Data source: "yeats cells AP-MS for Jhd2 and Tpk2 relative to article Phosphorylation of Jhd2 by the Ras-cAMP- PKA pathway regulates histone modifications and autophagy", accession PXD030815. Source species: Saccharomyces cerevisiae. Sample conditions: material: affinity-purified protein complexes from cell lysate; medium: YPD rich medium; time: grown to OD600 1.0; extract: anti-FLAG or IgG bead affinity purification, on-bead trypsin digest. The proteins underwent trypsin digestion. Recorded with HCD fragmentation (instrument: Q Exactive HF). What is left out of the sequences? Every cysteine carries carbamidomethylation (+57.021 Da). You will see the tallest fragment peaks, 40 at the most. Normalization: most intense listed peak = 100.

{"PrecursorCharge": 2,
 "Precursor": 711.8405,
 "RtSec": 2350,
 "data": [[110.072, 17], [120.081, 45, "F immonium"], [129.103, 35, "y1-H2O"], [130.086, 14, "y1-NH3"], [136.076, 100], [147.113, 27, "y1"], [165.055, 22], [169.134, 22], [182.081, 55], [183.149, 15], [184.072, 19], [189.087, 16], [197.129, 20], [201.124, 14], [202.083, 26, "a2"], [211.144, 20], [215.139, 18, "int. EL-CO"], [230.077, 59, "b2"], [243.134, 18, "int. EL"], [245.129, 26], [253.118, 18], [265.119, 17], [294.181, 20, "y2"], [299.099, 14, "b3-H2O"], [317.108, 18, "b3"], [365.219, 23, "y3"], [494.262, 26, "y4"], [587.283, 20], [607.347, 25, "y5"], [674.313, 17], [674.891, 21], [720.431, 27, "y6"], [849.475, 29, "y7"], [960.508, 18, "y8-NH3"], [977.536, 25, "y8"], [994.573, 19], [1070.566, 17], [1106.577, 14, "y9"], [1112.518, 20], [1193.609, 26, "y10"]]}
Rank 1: NDSEQELLEAFK (99%)
PTMs: none
Error: -0.7 ppm
Share of listed intensity explained: 51%
Backbone bonds with an ion: 10 of 11
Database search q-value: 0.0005